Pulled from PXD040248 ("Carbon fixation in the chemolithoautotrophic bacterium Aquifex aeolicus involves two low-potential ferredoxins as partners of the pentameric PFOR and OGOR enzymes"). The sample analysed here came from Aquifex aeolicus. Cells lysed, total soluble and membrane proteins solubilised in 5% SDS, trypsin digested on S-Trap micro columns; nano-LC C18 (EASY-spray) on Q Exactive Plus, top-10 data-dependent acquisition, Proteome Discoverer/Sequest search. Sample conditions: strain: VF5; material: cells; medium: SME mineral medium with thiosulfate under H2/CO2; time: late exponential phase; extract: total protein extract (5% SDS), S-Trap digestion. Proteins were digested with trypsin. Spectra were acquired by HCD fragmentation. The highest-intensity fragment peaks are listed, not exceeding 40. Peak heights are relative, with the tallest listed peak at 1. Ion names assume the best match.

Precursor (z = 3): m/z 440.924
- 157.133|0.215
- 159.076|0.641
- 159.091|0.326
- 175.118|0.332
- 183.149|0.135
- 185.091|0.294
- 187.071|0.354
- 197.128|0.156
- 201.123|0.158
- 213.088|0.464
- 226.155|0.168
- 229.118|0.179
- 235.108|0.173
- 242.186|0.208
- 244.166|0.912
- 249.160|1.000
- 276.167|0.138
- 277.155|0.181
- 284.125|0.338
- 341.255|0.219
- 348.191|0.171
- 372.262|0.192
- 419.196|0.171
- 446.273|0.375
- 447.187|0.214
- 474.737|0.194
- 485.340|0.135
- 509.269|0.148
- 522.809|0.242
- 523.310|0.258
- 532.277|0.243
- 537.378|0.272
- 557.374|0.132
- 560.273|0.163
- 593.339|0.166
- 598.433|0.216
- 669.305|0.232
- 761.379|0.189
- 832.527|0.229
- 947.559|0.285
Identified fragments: y2+ +PK (244.17) | y3+ +K (372.26) | y5+ +LL (598.43) | y7+ +AY (832.53) | y8+ +D (947.56) | y9++ +P (522.81) | b2+ +LY (277.16) | b5+ +PDA (560.27) | y2-H2O+ (226.16) | a2+ (249.16) | a5+ (532.28) | internal PDA (284.13) | internal AYL (348.19) | internal YPDA (447.19) | y9++ isotope (523.31)
Sequence: LYPDAYLLKPK 99%
Modifications: none
Chemical formula: C65H101N13O16
Matched intensity: 44%
Backbone bonds with an ion: 7 of 10
Protein match: A-adding tRNA nucleotidyltransferase (aq_411, O66728)
Residues: 27-37
Taxon: Aquifex aeolicus
Stretches of unproven order: L1-Y2, P10-K11